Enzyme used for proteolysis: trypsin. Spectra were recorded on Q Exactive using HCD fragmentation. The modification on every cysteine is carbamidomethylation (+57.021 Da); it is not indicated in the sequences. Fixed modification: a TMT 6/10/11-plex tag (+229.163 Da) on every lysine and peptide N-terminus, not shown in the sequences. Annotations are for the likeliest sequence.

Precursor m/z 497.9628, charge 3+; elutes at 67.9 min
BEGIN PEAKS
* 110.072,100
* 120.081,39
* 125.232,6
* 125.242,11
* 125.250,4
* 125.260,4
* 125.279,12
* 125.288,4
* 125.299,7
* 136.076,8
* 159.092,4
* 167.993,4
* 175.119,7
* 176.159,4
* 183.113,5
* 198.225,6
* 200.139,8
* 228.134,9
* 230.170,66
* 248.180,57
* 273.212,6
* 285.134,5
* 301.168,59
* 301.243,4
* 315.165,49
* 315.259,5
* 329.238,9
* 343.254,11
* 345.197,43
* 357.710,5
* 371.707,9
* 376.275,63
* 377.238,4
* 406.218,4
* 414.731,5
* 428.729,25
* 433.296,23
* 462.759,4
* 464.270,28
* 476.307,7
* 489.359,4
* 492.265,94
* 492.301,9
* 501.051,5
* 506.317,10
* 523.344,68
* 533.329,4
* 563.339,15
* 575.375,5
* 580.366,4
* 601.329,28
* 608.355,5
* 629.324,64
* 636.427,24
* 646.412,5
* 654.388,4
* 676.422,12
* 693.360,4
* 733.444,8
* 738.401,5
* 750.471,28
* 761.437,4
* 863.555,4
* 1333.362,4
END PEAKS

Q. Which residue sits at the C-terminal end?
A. K (lysine).

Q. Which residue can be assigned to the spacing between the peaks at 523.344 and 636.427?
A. They sit 113.083 apart, and that matches leucine or isoleucine (L/I) (residue mass 113.084).

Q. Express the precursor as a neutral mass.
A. First m/z − 1.00728, then × 3: 1490.867 Da.

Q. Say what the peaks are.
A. y1 = 376.28; y2 = 523.34; y3 = 636.43; y4 = 750.47; y5 = 863.56; b1 = 345.20; b2 = 492.27; b3 = 629.32; b3++ = 315.17; b4++ = 371.71; b5++ = 428.73; y2-NH3 = 506.32; y4-NH3 = 733.44; y6-NH3++ = 492.30; a2 = 464.27; a3 = 601.33; int(LN-CO) = 200.14; int(LN) = 228.13; int(FH) = 285.13; immonium H = 110.07; immonium F = 120.08; tag ion = 230.17

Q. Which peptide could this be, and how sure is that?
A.
1. DFHLNLFK (confidence 0.99)

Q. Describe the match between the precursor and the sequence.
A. Theoretical m/z = 497.9623, thus error = +1.0 ppm.

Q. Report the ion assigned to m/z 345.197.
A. m/z 345.197 is identified as b1, representing the first residue (D), charge 1+.

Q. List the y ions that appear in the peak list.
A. y1, y2, y3, y4 and y5.